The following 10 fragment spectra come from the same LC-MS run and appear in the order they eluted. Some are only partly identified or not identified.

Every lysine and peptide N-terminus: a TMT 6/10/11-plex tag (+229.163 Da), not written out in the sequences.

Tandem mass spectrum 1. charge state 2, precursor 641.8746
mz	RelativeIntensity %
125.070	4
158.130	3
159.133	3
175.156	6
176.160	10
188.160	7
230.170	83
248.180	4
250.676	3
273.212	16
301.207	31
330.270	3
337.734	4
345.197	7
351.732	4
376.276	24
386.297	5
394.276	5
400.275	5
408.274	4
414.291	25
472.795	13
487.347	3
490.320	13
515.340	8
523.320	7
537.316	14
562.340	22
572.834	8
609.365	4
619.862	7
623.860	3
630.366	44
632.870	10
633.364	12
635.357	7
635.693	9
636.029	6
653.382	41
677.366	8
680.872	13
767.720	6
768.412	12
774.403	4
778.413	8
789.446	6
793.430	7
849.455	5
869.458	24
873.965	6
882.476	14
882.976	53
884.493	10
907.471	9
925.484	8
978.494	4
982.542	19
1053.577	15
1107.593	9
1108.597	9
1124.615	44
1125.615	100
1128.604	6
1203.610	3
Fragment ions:
mz,ion
376.276,y(1) +K
490.320,y(2) +N
653.382,y(3) +Y
768.412,y(4) +D
869.458,y(5) +T
982.542,y(6) +L
301.207,b(1) +A
414.291,b(2) +L
515.340,b(3) +T
630.366,b(4) +D
793.430,b(5) +Y
907.471,b(6) +N
273.212,a(1)
386.297,a(2)
487.347,a(3)
632.870,parent-H2O++
633.364,parent-NH3++
230.170,tag ion
First choice: ALTDYNK
How sure: secure
Close rivals: none in contention
Probably mixed in: DKIEEATDGEK, 3+, precursor 641.37. Ions: y(3) 562.340, y(4) 677.366, y(5) 778.413, y(6) 849.455, y(7) 978.494

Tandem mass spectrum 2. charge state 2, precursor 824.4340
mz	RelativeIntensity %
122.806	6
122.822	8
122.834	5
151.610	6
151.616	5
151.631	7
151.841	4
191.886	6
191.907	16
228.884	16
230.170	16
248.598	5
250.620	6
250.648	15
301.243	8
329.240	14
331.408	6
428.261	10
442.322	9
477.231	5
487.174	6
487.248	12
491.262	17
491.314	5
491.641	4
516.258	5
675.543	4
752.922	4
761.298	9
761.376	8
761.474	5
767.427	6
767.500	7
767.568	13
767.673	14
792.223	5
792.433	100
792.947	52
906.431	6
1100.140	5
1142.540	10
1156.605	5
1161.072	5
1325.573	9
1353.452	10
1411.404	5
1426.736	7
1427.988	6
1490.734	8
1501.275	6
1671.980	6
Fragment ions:
mz,ion
906.431,y(8)
329.240,b(1) +V
442.322,b(2) +I
1156.605,b(9)
428.261,y(4)-CH4SO
1142.540,y(11)-CH4SO
301.243,a(1)
792.433,parent-CH4SO++
230.170,tag ion
First choice: VIGQDEAVDM[+15.9949]VAR
How sure: probable
Close rivals: none in contention

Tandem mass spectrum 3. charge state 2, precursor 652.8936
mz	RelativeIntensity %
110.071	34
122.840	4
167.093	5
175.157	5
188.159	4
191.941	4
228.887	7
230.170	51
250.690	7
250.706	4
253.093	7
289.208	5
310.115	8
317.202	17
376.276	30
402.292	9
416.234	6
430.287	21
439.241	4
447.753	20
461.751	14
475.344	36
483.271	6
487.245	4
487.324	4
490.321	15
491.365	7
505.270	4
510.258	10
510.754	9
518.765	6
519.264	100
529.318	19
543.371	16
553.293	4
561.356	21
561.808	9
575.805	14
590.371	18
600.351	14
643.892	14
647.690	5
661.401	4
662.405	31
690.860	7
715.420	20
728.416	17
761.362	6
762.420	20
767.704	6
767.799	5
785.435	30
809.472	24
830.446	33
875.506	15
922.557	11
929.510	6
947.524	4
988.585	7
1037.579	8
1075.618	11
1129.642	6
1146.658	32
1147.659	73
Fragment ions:
mz,ion
376.276,y(1) +K
475.344,y(2) +V
590.371,y(3) +D
762.420,y(5) +GD
875.506,y(6) +L
988.585,y(7) +I
317.202,b(1) +S
430.287,b(2) +I
543.371,b(3) +L
715.420,b(5) +GD
830.446,b(6) +D
929.510,b(7) +V
289.208,a(1)
402.292,a(2)
643.892,parent-H2O++
230.170,tag ion
First choice: SILGDDVK
How sure: secure
Close rivals: none in contention

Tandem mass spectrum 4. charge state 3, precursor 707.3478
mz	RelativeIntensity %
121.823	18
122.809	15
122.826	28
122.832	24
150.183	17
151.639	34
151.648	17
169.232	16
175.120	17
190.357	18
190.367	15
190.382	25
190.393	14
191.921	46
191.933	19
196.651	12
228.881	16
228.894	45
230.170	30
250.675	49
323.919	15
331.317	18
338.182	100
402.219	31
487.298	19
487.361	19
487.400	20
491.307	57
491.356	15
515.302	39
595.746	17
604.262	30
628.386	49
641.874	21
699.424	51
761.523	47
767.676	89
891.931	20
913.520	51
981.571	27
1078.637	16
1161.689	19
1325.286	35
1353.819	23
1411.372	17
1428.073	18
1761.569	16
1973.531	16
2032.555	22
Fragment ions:
mz,ion
175.120,y(1) +R
338.182,y(2) +Y
604.262,y(9)++
402.219,b(2) +GD
515.302,b(3) +L
628.386,b(4) +I
699.424,b(5) +A
913.520,b(7) +VD
891.931,b(14)++
595.746,y(9)-NH3++
230.170,tag ion
First choice: GDLIAVDPDNQHYDYR
How sure: probable
Close rivals: none in contention

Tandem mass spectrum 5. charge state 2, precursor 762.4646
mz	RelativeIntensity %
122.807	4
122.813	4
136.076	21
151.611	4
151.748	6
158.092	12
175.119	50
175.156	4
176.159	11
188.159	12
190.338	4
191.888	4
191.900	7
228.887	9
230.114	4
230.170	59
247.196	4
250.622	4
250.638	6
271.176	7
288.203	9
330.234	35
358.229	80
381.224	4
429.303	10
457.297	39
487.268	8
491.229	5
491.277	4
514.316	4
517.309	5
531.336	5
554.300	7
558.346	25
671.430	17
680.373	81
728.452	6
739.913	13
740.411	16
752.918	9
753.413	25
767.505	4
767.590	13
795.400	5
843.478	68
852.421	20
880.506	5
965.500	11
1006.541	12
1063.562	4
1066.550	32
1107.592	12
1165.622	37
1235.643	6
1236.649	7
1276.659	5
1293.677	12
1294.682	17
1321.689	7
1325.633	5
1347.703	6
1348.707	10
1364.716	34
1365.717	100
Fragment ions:
mz,ion
880.506,y(6)
531.336,b(3) +TVT
230.170,tag ion
First choice: TVTLTAGQFK
How sure: uncertain
Close rivals: none in contention
Probably mixed in: QVTLGDYTQLR, 2+, precursor 761.93. Ions: y(1) 175.119, y(2) 288.203, b(2) 457.297, y(4) 517.309, b(3) 558.346, b(4) 671.430, y(5) 680.373, b(5) 728.452, y(6) 795.400, b(6) 843.478, y(7) 852.421, y(8) 965.500, b(7) 1006.541, y(9) 1066.550, b(8) 1107.592, y(10) 1165.622, b(9) 1235.643

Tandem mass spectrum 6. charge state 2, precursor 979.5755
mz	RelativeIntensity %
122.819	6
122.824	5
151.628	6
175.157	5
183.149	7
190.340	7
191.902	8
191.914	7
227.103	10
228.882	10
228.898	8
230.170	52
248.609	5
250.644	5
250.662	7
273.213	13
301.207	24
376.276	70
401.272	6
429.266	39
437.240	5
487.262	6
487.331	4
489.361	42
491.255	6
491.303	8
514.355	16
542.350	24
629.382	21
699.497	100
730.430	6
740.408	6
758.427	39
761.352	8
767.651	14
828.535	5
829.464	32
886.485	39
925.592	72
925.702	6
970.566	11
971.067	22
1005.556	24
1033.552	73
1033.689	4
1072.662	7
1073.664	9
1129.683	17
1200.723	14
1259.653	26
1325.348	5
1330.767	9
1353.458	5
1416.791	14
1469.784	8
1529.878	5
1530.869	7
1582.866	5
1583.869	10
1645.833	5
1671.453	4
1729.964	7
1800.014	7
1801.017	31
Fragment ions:
mz,ion
376.276,y(1) +K
489.361,y(2) +I
699.497,y(4) +PI
828.535,y(5) +E
925.592,y(6) +P
1072.662,y(7) +F
1129.683,y(8) +G
1200.723,y(9) +A
1416.791,y(11) +SE
1529.878,y(12) +L
301.207,b(1) +A
429.266,b(2) +Q
542.350,b(3) +L
629.382,b(4) +S
758.427,b(5) +E
829.464,b(6) +A
886.485,b(7) +G
1033.552,b(8) +F
1259.653,b(10) +PE
1469.784,b(12) +PI
1582.866,b(13) +I
740.408,b(5)-H2O
273.213,a(1)
401.272,a(2)
514.355,a(3)
730.430,a(5)
1005.556,a(8)
970.566,parent-H2O++
971.067,parent-NH3++
227.103,int PE
437.240,int PEPI
230.170,tag ion
1073.664,y(7) isotope
1530.869,y(12) isotope
First choice: AQLSEAGFPEPIIK
How sure: secure
Close rivals: none in contention

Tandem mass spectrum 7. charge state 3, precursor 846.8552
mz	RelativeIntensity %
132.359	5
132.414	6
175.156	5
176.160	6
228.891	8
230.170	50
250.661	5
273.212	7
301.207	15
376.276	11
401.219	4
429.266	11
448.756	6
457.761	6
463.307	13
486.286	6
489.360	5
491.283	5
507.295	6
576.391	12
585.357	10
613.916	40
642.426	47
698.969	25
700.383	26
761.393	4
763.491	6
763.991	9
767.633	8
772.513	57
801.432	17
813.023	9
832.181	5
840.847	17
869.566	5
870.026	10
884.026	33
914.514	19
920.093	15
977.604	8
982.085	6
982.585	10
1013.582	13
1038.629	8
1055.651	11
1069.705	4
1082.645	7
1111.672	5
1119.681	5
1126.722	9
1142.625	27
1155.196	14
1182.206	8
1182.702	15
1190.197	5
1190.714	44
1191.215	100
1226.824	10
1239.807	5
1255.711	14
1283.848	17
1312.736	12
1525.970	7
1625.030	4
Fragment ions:
mz,ion
376.276,y(1) +K
463.307,y(2) +S
576.391,y(3) +L
772.513,y(5) +PV
1226.824,y(7) +PK
613.916,y(7)++
1283.848,y(8) +G
642.426,y(8)++
698.969,y(9)++ +L
1525.970,y(10) +E
763.491,y(10)++
1625.030,y(11) +V
813.023,y(11)++
869.566,y(12)++ +I
920.093,y(13)++ +T
977.604,y(14)++ +D
1055.651,y(16)++ +GV
1119.681,y(17)++ +Q
301.207,b(1) +A
429.266,b(2) +Q
486.286,b(3) +G
585.357,b(4) +V
700.383,b(5) +D
801.432,b(6) +T
914.514,b(7) +I
1013.582,b(8) +V
1142.625,b(9) +E
1255.711,b(10) +L
1312.736,b(11) +G
884.026,b(13)++ +PK
982.085,b(15)++ +PV
1038.629,b(16)++ +L
273.212,a(1)
840.847,parent-H2O+++
230.170,tag ion
763.991,y(10)++ isotope
982.585,b(15)++ isotope
First choice: AQGVDTIVELGPKPVLSK
How sure: secure
Close rivals: none in contention

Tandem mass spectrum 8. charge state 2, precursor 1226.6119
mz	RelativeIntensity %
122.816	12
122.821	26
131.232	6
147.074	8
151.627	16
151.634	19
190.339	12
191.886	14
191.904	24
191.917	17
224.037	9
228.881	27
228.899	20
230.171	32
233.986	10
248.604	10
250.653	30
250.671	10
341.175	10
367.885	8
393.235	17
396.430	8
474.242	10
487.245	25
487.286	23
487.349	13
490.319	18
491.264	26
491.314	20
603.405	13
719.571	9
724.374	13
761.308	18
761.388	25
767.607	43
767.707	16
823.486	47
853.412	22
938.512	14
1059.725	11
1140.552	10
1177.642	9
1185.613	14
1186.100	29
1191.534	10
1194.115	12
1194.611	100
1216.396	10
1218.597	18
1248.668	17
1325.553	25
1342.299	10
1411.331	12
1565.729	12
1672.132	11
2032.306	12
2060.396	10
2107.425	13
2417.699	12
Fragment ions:
mz,ion
490.319,y(2) +NK
603.405,y(3) +I
823.486,y(5) +GY
938.512,y(6) +D
393.235,b(1) +Y
724.374,b(4) +TTE
853.412,b(5) +E
1140.552,b(7) +WT
1565.729,b(11)-CH4SO
1194.611,parent-CH4SO++
230.171,tag ion
First choice: YTTEEWTNM[+15.9949]IDGYINK
How sure: probable
Close rivals: none in contention

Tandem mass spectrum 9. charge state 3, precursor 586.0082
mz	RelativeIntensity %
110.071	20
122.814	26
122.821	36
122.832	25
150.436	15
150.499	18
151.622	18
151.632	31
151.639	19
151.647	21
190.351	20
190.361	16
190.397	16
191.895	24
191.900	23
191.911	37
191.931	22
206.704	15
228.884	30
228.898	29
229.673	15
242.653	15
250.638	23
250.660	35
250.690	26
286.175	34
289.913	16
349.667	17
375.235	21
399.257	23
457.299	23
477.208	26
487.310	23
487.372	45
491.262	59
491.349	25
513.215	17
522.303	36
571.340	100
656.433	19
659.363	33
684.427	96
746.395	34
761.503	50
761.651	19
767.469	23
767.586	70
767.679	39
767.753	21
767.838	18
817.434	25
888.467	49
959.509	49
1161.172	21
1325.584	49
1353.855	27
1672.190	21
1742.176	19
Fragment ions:
mz,ion
375.235,y(3) +VTR
522.303,y(4) +F
659.363,y(5) +H
746.395,y(6) +S
817.434,y(7) +A
888.467,y(8) +A
959.509,y(9) +A
457.299,b(2) +NL
571.340,b(3) +N
684.427,b(4) +I
656.433,a(4)
110.071,immonium H
First choice: NLNILAAASHFVTR
How sure: secure
Close rivals: none in contention

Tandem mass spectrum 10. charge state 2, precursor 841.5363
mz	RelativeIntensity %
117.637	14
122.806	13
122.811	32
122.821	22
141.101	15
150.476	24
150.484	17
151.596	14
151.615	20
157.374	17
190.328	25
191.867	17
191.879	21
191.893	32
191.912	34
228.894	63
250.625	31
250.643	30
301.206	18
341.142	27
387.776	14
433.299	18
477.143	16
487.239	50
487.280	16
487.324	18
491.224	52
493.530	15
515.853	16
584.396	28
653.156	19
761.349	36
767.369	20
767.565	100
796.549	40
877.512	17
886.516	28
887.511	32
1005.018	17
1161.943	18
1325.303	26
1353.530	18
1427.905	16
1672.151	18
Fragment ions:
mz,ion
433.299,y(2) +GK
886.516,y(6)
301.206,b(1) +A
584.396,b(4) +IGL
796.549,b(6) +VI
First choice: AIGLVIPELNGK
How sure: probable
Close rivals: none in contention

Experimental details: Species sampled: Lacticaseibacillus rhamnosus. The sample: strain: BS-Pro-8 (KCTC 15876BP); material: bacterial vesicles (extracellular vesicles and cell-derived vesicles, pooled); method: TMT 6-plex, nano-LC C18, Orbitrap Exploris 480; tmt channels: extracellular vesicles and cell-derived vesicles. Proteolysis: trypsin. For these spectra the fragmentation method was HCD.